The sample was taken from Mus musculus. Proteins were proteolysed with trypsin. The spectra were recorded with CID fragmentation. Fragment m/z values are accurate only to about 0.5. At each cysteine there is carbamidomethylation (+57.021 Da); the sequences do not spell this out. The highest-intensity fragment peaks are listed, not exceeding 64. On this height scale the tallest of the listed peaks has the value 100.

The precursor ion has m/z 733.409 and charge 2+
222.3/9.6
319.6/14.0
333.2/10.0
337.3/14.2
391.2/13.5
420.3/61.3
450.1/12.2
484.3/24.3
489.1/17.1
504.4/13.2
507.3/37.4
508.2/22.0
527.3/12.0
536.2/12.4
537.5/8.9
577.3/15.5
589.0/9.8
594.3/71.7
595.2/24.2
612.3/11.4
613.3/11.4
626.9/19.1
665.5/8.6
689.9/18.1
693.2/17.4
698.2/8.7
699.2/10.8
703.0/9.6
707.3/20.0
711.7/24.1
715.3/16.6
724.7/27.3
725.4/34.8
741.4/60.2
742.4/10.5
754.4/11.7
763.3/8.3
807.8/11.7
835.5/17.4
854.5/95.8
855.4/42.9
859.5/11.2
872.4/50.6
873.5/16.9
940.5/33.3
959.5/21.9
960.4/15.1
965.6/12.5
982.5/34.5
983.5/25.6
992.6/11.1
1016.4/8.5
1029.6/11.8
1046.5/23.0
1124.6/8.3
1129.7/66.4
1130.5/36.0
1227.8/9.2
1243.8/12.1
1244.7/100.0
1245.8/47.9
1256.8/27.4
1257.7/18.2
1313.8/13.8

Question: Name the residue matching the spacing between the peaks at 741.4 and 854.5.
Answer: The gap is 113.1, which matches leucine or isoleucine (L/I), residue mass 113.1.

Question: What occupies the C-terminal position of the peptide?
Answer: Lysine, symbol K.

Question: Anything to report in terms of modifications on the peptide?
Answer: Yes, this peptide has a heavy SILAC label on K2 and a heavy SILAC label on K13.

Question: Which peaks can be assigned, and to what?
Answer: 420.3 y4 | 507.3 y5 | 594.3 y6 | 741.4 y7 | 854.5 y8 | 982.5 y9 | 1129.7 y10 | 1244.7 y11 | 689.9 y12²⁺ | 337.3 b3 | 484.3 b4 | 612.3 b5 | 725.4 b6 | 872.4 b7 | 959.5 b8 | 1046.5 b9 | 1256.8 b11 | 1313.8 b12 | 965.6 y9-NH3 | 707.3 b6-H2O | 1029.6 b9-NH3 | 724.7 parent-H2O²⁺ | 742.4 y7 isotope | 855.4 y8 isotope | 873.5 b7 isotope | 960.4 b8 isotope | 983.5 y9 isotope | 1130.5 y10 isotope | 1245.8 y11 isotope | 1257.7 b11 isotope

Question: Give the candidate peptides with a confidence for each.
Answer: SK(+6)DFQLFSSPLGK(+6)
How sure: 99%
Could also be: none close